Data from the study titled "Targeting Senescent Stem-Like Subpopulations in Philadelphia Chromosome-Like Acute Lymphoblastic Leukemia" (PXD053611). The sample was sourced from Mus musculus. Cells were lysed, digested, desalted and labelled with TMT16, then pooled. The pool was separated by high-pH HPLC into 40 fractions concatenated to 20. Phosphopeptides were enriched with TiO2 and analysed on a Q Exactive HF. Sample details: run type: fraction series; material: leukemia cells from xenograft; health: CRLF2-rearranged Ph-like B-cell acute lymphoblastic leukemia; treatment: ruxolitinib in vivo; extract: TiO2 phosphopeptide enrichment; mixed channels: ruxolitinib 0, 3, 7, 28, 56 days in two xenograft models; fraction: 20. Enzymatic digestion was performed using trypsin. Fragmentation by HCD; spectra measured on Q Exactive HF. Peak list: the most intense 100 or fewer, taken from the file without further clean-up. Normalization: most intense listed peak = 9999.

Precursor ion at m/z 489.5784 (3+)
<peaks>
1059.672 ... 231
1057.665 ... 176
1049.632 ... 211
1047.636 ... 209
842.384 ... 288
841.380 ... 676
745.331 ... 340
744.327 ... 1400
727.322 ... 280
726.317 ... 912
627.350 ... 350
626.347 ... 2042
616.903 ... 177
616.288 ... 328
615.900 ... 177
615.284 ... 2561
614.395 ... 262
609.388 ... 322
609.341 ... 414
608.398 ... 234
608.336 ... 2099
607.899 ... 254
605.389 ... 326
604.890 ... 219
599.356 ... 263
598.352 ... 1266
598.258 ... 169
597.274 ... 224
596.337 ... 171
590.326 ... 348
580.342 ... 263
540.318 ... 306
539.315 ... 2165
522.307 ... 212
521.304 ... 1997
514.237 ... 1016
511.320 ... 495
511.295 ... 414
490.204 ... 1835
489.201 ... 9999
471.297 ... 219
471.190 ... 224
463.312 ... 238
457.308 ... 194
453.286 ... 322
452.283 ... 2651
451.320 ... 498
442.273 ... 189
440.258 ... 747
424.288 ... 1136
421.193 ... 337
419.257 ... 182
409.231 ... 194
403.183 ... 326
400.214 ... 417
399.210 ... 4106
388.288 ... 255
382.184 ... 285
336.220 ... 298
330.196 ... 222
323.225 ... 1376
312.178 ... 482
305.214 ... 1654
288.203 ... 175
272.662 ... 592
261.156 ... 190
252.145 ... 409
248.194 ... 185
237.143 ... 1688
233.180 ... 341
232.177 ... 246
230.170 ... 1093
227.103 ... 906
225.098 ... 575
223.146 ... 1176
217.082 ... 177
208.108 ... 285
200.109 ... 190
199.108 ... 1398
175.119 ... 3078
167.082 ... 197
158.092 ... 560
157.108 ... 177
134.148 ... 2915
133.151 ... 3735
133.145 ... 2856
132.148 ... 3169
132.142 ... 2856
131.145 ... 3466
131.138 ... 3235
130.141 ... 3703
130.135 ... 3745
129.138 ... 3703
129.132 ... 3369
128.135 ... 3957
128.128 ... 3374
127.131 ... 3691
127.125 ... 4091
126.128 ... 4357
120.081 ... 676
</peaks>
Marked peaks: 126.128 tag reporter; 399.210 y3; 127.125 tag reporter; 128.135 tag reporter; 130.135 tag reporter; 133.151 tag reporter; 129.138 tag reporter; 130.141 tag reporter; 127.131 tag reporter; 131.145 tag reporter; 128.128 tag reporter; 129.132 tag reporter; 131.138 tag reporter; 132.148 tag reporter; 175.119 y1; 134.148 tag reporter; 132.142 tag reporter; 133.145 tag reporter; 452.283 b1; 615.284 y5; 539.315 b2; 608.336 b3-H2O; 626.347 b3; 521.304 b2-H2O; 305.214 intact tag; 744.327 y6; 199.108 internal PE-CO; 598.352 a3; 424.288 a1; 514.237 y4; 726.317 y6-H2O; 227.103 internal PE; 841.380 y7; 120.081 F immonium; 225.098 internal SH; 158.092 y1-NH3; 511.320 a2; 312.178 y2; 400.214 y3 13C; 609.341 b3-H2O 13C; 627.350 b3 13C; 745.331 y6 13C; 421.193 y7^2; 616.288 y5 13C; 453.286 b1 13C; 540.318 b2 13C; 842.384 y7 13C; 382.184 y3-NH3; 727.322 y6-H2O 13C; 599.356 a3 13C; 597.274 y5-H2O; 522.307 b2-H2O 13C; 200.109 internal PE-CO 13C; 217.082 internal TD; 157.108 y1-H2O; 598.258 y5-NH3
Possible identities:
1. [TMTpro]-FSSPETDSHR (confidence 0.99)
Modifications: a TMTpro tag on the N-terminus
Elemental formula: C56[13C]7H96N16[15N]2O22
Calculated monoisotopic mass: 1465.7122 Da
Mass error: +0.8 ppm
Share of listed intensity explained: 78%
Bonds covered: 9 of 9
Protein match: Carnitine O-palmitoyltransferase 1, liver isoform (Cpt1a, P97742)
Taxon: Mus musculus
Precursor neutral mass: 1465.713 Da